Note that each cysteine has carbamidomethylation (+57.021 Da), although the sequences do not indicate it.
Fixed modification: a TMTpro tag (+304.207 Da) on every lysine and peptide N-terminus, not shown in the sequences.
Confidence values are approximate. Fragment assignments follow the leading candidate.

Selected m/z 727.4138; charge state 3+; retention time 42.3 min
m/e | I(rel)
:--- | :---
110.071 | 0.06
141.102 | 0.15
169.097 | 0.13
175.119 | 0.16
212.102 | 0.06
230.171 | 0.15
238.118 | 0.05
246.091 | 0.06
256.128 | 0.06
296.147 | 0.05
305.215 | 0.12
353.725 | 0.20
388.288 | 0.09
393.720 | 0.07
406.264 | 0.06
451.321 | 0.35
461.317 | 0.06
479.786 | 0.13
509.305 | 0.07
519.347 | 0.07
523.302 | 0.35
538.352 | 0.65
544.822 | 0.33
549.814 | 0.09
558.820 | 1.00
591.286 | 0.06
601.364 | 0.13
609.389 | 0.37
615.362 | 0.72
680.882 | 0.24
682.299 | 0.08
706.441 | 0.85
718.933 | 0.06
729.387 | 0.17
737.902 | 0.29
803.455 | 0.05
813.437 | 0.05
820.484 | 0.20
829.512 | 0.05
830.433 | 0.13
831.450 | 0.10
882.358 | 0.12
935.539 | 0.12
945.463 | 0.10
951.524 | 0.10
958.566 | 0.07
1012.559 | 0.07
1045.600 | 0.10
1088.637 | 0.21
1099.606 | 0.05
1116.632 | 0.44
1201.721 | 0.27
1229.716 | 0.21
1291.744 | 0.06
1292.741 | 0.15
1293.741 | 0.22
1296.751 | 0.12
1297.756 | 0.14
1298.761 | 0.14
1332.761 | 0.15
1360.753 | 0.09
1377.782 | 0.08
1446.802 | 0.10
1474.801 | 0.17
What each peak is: [(451.321, "y1 +K"), (538.352, "y2 +S"), (609.389, "y3 +A"), (706.441, "y4 +P"), (353.725, "y4++"), (820.484, "y5 +N"), (951.524, "y6 +M"), (461.317, "b1 +R"), (958.566, "b6"), (479.786, "b6++"), (1045.600, "b7 +S"), (523.302, "b7++"), (1116.632, "b8 +A"), (558.820, "b8++"), (1229.716, "b9 +I"), (615.362, "b9++"), (1360.753, "b10 +M"), (680.882, "b10++"), (1474.801, "b11 +N"), (737.902, "b11++"), (803.455, "y5-NH3"), (1099.606, "b8-NH3"), (549.814, "b8-H2O++"), (729.387, "b11-NH3++"), (813.437, "b13-NH3++"), (1088.637, "a8"), (1201.721, "a9"), (1332.761, "a10"), (1446.802, "a11"), (141.102, "internal PA-CO"), (169.097, "internal PA"), (212.102, "internal NP"), (238.118, "internal PAS-H2O"), (246.091, "internal MN"), (256.128, "internal PAS"), (305.215, "cleaved tag")]
Best match: RPISAESAIMNPASK (0.99)
Mods: only the fixed ones
Formula: C82[13C]14H164N22[15N]4O28S
Error: -3.9 ppm
Backbone bonds with an ion: 10 of 14
Neutral mass: 2179.220 Da
Residues whose order the peaks leave open: P2-E6

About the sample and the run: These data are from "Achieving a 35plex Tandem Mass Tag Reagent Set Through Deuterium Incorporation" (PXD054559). The sample material stems from Homo sapiens. Experimental condition: material: cells. Digest: trypsin. Precursors were fragmented using HCD.